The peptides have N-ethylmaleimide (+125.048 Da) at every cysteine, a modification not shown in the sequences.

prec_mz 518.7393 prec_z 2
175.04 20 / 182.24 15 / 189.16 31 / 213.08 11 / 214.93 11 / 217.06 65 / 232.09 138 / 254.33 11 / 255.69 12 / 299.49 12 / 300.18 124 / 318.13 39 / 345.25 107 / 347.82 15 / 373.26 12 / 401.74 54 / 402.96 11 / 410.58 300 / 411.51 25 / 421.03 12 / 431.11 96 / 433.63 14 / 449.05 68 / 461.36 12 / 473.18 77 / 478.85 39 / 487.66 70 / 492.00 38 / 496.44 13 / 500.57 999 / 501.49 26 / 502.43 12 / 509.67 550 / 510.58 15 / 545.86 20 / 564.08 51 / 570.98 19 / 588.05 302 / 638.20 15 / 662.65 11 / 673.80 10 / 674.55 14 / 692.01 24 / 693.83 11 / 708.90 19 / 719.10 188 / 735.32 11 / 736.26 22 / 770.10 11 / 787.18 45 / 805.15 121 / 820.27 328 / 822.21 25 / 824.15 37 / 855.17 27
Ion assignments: 232.09 is y2, 345.25 is y3, 473.18 is y4, 588.05 is y5, 719.10 is y6, 820.27 is y7, 410.58 is y7²⁺, 217.06 is b2, 318.13 is b3, 449.05 is b4, 564.08 is b5, 692.01 is b6, 805.15 is b7, 300.18 is b3-H2O, 431.11 is b4-H2O, 787.18 is b7-H2O, 189.16 is a2, 509.67 is precursor-H2O²⁺
Candidates:
* DTTMDQLGR	99%
Modified residues: none
Chemical formula: C40H69N13O17S
Bonds covered: 6 of 8
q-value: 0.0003

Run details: The proteins underwent trypsin digestion. Instrument used: Orbitrap Fusion Lumos. Fragmentation used: CID. Fragments were measured at unit resolution, so match them within 0.5 m/z.